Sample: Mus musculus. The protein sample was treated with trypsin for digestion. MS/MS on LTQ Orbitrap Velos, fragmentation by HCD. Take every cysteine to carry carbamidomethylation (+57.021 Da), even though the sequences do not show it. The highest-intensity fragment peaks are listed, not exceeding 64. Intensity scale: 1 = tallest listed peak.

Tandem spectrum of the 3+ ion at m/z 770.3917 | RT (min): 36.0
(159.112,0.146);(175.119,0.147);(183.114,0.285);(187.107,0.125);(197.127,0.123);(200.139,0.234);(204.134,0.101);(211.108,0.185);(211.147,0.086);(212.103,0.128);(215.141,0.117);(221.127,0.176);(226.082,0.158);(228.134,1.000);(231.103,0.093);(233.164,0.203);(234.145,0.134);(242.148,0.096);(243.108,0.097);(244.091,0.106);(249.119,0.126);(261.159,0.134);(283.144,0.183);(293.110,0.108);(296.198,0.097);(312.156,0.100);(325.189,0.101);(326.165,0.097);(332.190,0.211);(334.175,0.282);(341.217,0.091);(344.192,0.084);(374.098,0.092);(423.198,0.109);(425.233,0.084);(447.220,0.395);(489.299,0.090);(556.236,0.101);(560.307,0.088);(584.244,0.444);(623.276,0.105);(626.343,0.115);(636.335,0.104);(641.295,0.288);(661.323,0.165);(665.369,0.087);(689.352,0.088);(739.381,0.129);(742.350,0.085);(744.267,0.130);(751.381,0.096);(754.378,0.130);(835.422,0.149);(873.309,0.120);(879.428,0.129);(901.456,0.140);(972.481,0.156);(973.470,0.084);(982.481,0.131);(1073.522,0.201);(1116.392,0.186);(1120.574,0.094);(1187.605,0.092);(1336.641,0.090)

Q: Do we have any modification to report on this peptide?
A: Yes, it has deamidation on N17.

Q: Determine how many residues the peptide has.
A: Peptide length = 21 residues.

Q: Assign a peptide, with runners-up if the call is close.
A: LNITFYENQITAFLGHN[Deamidated]GAGK (confidence 0.98)

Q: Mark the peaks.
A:
y2-NH3	187.107
a2	200.139
y2	204.134
b2-NH3	211.108
b2	228.134
int(N[Deamidated]GA)	244.091
y4	332.190
b3	341.217
int(LGHN[Deamidated])	423.198
b4-NH3	425.233
y5	447.220
y7	641.295
y8	754.378
y9	901.456
y10	972.481
y11	1073.522

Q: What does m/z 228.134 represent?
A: The ion b2 gives the peak at m/z 228.134; it corresponds to the first 2 residues (LN), charge 1+.

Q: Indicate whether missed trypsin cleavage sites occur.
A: There are none.

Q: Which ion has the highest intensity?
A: Peak at m/z 228.134, assigned b2: the first 2 residues (LN), charge 1+.